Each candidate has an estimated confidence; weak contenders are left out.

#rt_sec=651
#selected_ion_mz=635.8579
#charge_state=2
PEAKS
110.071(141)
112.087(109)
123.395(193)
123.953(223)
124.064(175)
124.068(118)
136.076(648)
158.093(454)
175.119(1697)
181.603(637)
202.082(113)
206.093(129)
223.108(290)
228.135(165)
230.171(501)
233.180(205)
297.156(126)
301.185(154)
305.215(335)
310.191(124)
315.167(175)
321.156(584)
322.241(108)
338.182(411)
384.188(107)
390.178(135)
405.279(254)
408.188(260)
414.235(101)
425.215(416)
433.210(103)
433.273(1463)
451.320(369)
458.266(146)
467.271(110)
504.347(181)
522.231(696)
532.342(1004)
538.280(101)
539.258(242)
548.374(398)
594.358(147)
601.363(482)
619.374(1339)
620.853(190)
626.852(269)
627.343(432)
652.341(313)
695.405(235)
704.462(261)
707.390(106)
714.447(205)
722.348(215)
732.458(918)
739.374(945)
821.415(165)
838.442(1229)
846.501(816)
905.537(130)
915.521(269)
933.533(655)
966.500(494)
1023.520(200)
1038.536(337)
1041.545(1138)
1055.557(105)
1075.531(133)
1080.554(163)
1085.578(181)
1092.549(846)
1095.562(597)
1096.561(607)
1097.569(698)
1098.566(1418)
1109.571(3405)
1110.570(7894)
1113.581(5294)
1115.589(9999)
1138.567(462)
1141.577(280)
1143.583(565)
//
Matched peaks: 175.119 [y1], 338.182 [y2], 425.215 [y3], 539.258 [y4], 652.341 [y5], 739.374 [y6], 838.442 [y7], 433.273 [b1], 532.342 [b2], 619.374 [b3], 732.458 [b4], 846.501 [b5], 933.533 [b6], 158.093 [y1-NH3], 321.156 [y2-NH3], 408.188 [y3-NH3], 522.231 [y4-NH3], 722.348 [y6-NH3], 821.415 [y7-NH3], 601.363 [b3-H2O], 714.447 [b4-H2O], 915.521 [b6-H2O], 405.279 [a1], 504.347 [a2], 704.462 [a4], 905.537 [a6], 626.852 [parent-H2O(2+)], 627.343 [parent-NH3(2+)], 297.156 [internal SLN-H2O], 315.167 [internal SLN], 414.235 [internal VSLN], 112.087 [R-NH3 immonium], 136.076 [Y immonium], 305.215 [cleaved tag]
Best match: [TMTpro]-QVSLNSYR
Assignment confidence: very strong, 99%
Could also be: n/a
Modified residues: a TMTpro tag on the N-terminus
Formula: C49[13C]7H92N14[15N]2O17
Theoretical neutral mass: 1269.7002 Da
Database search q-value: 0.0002
From protein: Methylosome protein WDR77 (Wdr77, Q99J09)
Residues: 157-164
Organism: Mus musculus
Precursor neutral mass: 1269.701 Da

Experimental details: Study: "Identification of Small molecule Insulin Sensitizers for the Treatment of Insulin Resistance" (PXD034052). Sample: Mus musculus. Conditions of this sample: multiplex: pooled TMTpro-16plex channels of mixed experimental conditions. For digestion, trypsin was used. Spectra from Orbitrap Eclipse, fragmentation method HCD.